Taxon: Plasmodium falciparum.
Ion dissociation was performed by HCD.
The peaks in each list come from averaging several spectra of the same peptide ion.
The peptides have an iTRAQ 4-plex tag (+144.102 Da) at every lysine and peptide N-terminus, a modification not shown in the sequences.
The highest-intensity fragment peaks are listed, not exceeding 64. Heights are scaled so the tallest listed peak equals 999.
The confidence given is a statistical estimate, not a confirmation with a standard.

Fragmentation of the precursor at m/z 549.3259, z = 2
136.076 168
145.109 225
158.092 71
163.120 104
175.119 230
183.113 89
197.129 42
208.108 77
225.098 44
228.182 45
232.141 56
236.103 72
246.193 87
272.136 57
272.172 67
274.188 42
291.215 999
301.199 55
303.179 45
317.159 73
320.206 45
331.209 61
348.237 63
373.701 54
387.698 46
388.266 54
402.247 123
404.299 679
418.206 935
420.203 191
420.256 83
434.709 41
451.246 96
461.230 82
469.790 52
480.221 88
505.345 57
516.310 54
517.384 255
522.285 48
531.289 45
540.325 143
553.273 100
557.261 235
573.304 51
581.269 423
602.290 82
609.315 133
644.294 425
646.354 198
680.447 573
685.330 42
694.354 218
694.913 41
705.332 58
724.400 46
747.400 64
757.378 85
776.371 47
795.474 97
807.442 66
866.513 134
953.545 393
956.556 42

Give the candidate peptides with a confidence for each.
SADYIIK - 0.99

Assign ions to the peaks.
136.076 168 Y immonium
145.109 225 tag ion
158.092 71 ?
163.120 104 ?
175.119 230 ?
183.113 89 ?
197.129 42 ?
208.108 77 ?
225.098 44 ?
228.182 45 ?
232.141 56 b1
236.103 72 ?
246.193 87 ?
272.136 57 ?
272.172 67 ?
274.188 42 y1-NH3
291.215 999 y1
301.199 55 ?
303.179 45 b2
317.159 73 ?
320.206 45 ?
331.209 61 ?
348.237 63 ?
373.701 54 ?
387.698 46 ?
388.266 54 ?
402.247 123 ?
404.299 679 y2
418.206 935 b3
420.203 191 ?
420.256 83 ?
434.709 41 ?
451.246 96 ?
461.230 82 ?
469.790 52 ?
480.221 88 ?
505.345 57 ?
516.310 54 ?
517.384 255 y3
522.285 48 ?
531.289 45 ?
540.325 143 parent-H2O++
553.273 100 a4
557.261 235 ?
573.304 51 ?
581.269 423 b4
602.290 82 ?
609.315 133 ?
644.294 425 ?
646.354 198 ?
680.447 573 y4
685.330 42 ?
694.354 218 b5
694.913 41 ?
705.332 58 ?
724.400 46 ?
747.400 64 ?
757.378 85 ?
776.371 47 ?
795.474 97 y5
807.442 66 b6
866.513 134 y6
953.545 393 ?
956.556 42 ?